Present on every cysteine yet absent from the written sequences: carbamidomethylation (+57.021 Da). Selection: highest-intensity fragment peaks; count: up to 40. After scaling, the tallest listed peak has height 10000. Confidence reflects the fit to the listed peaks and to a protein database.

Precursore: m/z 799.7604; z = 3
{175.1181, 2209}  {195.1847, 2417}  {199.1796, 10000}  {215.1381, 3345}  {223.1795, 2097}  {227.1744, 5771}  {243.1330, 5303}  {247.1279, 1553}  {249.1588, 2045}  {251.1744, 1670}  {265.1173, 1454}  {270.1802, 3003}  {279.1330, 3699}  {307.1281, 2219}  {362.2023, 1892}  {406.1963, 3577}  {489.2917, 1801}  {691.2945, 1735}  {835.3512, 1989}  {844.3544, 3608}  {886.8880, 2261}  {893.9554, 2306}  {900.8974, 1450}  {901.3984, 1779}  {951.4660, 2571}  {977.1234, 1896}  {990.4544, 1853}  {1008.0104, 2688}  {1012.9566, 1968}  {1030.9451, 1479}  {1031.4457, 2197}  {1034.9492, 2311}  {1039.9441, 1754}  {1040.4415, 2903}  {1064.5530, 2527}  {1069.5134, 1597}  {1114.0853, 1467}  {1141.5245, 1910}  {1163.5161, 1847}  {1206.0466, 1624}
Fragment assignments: b3 270.1802 | y4 362.2023 | y17++ 893.9554 | y18++ 951.4660 | y19++ 1008.0104 | y20++ 1064.5530 | y21++ 1114.0853
Ranked matches:
* GIVLLDHAERDGLDGFITITGGK	good, 90%
Mods: none; Calculated monoisotopic mass: 2396.2700 Da; Mass error: -4.4 ppm; Matched intensity: 16%; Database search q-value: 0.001; Neutral mass: 2396.259 Da; Residues the ladder does not order: G1-I2, H7-I19, T20-K23

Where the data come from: Digestion enzyme: trypsin. The peptide ions were fragmented by HCD; the mass spectrometer was Orbitrap Fusion Lumos.